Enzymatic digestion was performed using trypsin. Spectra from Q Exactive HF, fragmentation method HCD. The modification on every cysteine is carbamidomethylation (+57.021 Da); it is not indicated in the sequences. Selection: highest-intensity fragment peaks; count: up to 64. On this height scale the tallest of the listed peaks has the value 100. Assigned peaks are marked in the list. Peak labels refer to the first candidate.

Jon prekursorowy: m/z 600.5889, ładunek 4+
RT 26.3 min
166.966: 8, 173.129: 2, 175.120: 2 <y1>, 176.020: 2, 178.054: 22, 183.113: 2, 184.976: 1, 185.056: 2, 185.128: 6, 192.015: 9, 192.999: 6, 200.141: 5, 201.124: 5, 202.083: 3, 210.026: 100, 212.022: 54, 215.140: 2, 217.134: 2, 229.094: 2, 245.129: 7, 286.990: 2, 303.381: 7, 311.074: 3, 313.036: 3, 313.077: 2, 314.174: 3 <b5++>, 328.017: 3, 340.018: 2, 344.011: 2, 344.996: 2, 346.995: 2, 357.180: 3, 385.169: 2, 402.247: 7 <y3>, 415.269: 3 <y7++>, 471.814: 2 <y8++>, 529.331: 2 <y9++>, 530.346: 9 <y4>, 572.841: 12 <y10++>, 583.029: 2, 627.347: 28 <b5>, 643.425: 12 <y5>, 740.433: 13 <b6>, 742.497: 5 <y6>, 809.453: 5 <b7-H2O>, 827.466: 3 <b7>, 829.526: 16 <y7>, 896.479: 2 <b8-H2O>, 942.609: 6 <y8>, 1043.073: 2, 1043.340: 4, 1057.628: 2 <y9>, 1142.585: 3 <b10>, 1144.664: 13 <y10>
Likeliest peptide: LRELDLSSNNISDISVLKNLR (high, 99%)
Calculated monoisotopic mass: 2398.3180 Da; Precursor mass error: +3.5 ppm; Measured neutral mass: 2398.326 Da; Order taken from the database: L1-D5, S8-N10, N19-L20